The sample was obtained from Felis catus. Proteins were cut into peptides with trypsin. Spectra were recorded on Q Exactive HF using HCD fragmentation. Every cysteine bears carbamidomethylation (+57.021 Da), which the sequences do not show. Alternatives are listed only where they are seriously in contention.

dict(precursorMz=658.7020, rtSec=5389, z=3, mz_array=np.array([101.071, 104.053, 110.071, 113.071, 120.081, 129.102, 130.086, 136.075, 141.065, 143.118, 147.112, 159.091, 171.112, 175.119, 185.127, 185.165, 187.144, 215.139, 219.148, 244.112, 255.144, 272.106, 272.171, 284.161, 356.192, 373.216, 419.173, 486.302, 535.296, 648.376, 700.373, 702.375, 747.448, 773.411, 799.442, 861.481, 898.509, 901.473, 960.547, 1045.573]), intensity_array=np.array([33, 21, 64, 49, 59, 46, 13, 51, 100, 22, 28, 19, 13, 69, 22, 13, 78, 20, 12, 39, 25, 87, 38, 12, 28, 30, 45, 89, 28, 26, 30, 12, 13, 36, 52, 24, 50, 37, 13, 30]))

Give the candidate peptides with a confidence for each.
VGHQLIVNVLQATDLPTR [99%]

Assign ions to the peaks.
101.071	imm(Q)
110.071	imm(H)
129.102	a2+
175.119	y1+
356.192	y3-NH3+
373.216	y3+
486.302	y4+
535.296	b5+
648.376	b6+
702.375	y6+
747.448	b7+
773.411	y7+
861.481	b8+
901.473	y8+
960.547	b9+